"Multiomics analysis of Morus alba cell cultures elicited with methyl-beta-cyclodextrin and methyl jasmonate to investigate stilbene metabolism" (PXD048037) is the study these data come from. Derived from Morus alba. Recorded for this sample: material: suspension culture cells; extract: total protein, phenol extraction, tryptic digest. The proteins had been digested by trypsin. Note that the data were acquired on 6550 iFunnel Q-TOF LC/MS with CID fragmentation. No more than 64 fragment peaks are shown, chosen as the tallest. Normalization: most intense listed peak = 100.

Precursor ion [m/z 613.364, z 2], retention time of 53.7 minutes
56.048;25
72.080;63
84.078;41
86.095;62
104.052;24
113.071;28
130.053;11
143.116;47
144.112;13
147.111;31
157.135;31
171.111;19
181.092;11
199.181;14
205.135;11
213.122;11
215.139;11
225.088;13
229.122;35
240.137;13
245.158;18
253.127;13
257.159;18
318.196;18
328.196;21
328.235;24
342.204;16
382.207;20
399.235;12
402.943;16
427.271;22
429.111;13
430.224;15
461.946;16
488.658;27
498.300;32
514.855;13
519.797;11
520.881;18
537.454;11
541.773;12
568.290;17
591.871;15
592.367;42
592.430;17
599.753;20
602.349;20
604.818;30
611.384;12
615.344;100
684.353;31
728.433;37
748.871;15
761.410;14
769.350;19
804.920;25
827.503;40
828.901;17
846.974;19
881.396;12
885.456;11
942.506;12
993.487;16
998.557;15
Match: AVGK(carb)VLPSLNGK
Reliability: 40%
Runners-up: something unlisted (60%)
Peak annotations: 72.080: Imm-V, 86.095: Imm-L/I, 143.116: a2, 147.111: y1, 171.111: b2, 328.196: internal VGK(carb), 382.207: b4-NH3, 399.235: b4, 498.300: b5, 519.797: y10-NH3^2+, 611.384: b6, 615.344: y6, 728.433: y7, 827.503: y8